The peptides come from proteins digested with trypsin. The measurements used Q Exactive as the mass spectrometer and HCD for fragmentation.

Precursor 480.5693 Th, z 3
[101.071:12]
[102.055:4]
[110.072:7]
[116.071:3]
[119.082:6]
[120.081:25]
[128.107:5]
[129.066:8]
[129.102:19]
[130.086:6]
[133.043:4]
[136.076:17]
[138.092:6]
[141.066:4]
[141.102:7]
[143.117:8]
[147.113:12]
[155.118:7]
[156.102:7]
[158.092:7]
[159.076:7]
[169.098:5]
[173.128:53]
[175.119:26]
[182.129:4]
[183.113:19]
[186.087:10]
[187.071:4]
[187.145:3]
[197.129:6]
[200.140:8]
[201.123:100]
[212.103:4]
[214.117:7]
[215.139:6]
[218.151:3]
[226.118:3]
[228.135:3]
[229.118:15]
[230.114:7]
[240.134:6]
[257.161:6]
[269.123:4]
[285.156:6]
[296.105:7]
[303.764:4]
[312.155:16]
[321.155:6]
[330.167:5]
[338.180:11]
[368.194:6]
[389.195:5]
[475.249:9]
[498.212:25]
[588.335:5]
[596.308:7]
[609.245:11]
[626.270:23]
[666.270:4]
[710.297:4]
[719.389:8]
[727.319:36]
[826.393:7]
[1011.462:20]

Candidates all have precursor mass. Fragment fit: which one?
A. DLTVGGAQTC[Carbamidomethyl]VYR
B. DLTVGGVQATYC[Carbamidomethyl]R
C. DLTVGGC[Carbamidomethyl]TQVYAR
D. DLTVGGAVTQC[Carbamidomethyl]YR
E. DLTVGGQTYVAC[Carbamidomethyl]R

Choice D, DLTVGGAVTQC[Carbamidomethyl]YR.

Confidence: 99%
Peak labels: 175.119 = y1, 338.180 = y2, 498.212 = y3, 626.270 = y4, 727.319 = y5, 826.393 = y6, 1011.462 = y9, 229.118 = b2, 330.167 = b3, 158.092 = y1-NH3, 321.155 = y2-NH3, 609.245 = y4-NH3, 710.297 = y5-NH3, 312.155 = b3-H2O, 596.308 = b7-H2O, 201.123 = a2, 129.066 = int(GA), 186.087 = int(GGA), 187.145 = int(LT-CO), 197.129 = int(LT-H2O), 212.103 = int(TQ-H2O), 214.117 = int(VGG), 215.139 = int(LT), 228.135 = int(GAV), 230.114 = int(TQ), 285.156 = int(VGGA), 101.071 = Imm-Q, 133.043 = Imm-C(cam), 136.076 = Imm-Y